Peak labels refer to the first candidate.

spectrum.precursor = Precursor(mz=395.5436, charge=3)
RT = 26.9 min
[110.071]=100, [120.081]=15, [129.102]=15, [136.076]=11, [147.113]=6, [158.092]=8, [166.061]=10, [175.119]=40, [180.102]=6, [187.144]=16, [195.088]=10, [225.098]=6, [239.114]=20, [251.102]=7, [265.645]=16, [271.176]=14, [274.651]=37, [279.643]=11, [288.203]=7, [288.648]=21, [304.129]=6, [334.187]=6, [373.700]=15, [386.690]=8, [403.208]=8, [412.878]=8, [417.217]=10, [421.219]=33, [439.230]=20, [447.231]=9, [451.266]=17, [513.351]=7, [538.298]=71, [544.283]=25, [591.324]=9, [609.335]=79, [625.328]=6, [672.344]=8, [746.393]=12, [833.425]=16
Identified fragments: 110.071 -> Imm-H, 136.076 -> Imm-Y, 158.092 -> y1-NH3, 175.119 -> y1, 225.098 -> int SH, 239.114 -> b2, 251.102 -> int SY, 271.176 -> y2-NH3, 279.643 -> b5-H2O^2, 288.203 -> y2, 288.648 -> b5^2, 334.187 -> b3-H2O, 373.700 -> y6^2, 417.217 -> y7^2, 421.219 -> b4-H2O, 439.230 -> b4, 451.266 -> y3, 538.298 -> y4, 591.324 -> y5-H2O, 609.335 -> y5, 746.393 -> y6, 833.425 -> y7
Assignment: HTLSHASYLR
Estimated confidence: 0.99
Calculated mass: 1183.6098 Da | Precursor mass error: -0.7 ppm | Share of listed intensity explained: 71% | Cleavages seen: 8 of 9 | Protein's organism: Homo sapiens | Observed mass: 1183.609 Da | Order taken from the database: H1-T2

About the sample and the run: organism=Homo sapiens. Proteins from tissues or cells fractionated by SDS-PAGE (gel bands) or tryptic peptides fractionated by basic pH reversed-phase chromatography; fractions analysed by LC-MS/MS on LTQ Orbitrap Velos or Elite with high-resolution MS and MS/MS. The technique used to fragment the peptides was HCD.